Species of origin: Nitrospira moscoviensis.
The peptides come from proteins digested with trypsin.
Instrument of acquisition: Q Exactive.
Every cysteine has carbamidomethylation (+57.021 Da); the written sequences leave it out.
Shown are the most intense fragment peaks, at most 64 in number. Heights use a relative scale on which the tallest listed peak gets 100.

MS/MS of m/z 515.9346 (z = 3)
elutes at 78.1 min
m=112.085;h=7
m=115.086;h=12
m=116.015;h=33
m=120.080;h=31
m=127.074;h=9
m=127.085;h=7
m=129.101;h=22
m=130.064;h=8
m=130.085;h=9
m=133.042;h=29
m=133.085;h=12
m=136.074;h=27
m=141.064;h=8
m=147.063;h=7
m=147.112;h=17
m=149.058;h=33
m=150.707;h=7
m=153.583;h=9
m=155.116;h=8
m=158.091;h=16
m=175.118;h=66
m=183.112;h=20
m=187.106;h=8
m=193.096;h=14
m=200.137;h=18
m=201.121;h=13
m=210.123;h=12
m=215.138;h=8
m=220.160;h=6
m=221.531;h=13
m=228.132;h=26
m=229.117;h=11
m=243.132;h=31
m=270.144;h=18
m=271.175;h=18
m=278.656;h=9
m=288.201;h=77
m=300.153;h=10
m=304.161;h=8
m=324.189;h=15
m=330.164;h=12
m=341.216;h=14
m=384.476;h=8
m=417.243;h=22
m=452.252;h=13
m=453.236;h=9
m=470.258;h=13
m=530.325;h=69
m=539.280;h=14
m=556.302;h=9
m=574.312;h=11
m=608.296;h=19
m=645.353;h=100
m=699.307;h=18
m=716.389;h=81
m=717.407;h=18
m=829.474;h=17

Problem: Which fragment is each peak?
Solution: y1 +R at 175.118; y2 +L at 288.201; y3 +E at 417.243; y4 +L at 530.325; y5 +D at 645.353; y6 +A at 716.389; y7 +L at 829.474; b2 +QV at 228.132; b3 +L at 341.216; b4 +E at 470.258; y1-NH3 at 158.091; y2-NH3 at 271.175; b2-H2O at 210.123; b3-NH3 at 324.189; b4-H2O at 452.252; b4-NH3 at 453.236; b5-H2O at 539.280; b6-H2O at 699.307; a2 at 200.137; internal DL-CO at 201.121; internal LE-CO at 215.138; internal DL at 229.117; internal LE at 243.132; internal LAD at 300.153; internal LES at 330.164; immonium R-NH3 at 112.085; immonium C(cam) at 133.042

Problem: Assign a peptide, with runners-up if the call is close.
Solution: QVLESCLADLELR (almost certain)

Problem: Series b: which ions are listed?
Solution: b2, b3 and b4.

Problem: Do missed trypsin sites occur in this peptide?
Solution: No site was missed.